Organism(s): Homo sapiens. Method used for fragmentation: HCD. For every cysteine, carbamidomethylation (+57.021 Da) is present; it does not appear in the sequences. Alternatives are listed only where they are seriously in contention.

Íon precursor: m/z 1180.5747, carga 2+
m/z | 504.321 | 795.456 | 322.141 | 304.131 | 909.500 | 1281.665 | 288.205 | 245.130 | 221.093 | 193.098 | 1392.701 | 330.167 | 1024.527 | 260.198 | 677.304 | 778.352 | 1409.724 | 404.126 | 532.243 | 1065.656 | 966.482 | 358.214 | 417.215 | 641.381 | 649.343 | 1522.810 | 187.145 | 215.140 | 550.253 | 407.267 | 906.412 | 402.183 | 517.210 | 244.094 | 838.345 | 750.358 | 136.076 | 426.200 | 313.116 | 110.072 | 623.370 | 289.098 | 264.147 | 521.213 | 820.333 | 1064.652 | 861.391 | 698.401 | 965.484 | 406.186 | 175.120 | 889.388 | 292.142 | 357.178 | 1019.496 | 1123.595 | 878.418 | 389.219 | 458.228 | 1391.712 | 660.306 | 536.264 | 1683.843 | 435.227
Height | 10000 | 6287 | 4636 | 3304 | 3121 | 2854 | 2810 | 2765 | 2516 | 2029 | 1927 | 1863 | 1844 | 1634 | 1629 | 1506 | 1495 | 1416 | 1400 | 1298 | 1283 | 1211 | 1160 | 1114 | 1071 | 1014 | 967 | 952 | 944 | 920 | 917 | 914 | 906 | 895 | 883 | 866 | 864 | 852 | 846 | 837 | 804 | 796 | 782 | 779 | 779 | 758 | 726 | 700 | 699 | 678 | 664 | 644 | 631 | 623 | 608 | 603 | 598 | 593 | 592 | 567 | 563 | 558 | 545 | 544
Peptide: GYTLDQCIQTGVDNPGHPFIK [0.99]
Modifications: only the fixed ones; Molecular formula: C104H158N28O33S; Share of listed intensity explained: 78%; From protein: Creatine kinase S-type, mitochondrial (CKMT2, P17540); Location: 84-104; Protein's organism: Homo sapiens; Residues the ladder does not order: G1-Y2, Q6-C7, T10-G11, I20-K21
Peak annotations:
m/z 110.072: immonium H
m/z 136.076: immonium Y
m/z 187.145: int. TL-CO
m/z 193.098: a2
m/z 215.140: int. TL
m/z 221.093: b2
m/z 244.094: int. DQ
m/z 245.130: int. PF
m/z 260.198: y2
m/z 289.098: int. QC
m/z 292.142: int. PGH
m/z 304.131: b3-H2O
m/z 322.141: b3
m/z 330.167: int. TLD
m/z 357.178: int. LDQ
m/z 358.214: int. PFI
m/z 402.183: int. QCI
m/z 404.126: int. DQC
m/z 406.186: int. NPGH
m/z 407.267: y3
m/z 417.215: b4-H2O
m/z 426.200: int. VDNP
m/z 435.227: b4
m/z 458.228: int. TLDQ
m/z 504.321: y4
m/z 517.210: int. LDQC
m/z 532.243: b5-H2O
m/z 536.264: int. PGHPF
m/z 550.253: b5
m/z 641.381: y5
m/z 660.306: b6-H2O
m/z 698.401: y6
m/z 795.456: y7
m/z 820.333: b7-H2O
m/z 838.345: b7
m/z 909.500: y8
m/z 1024.527: y9
m/z 1123.595: y10
m/z 1281.665: y12
m/z 1391.712: y13-H2O
m/z 1392.701: y13-NH3
m/z 1409.724: y13
m/z 1522.810: y14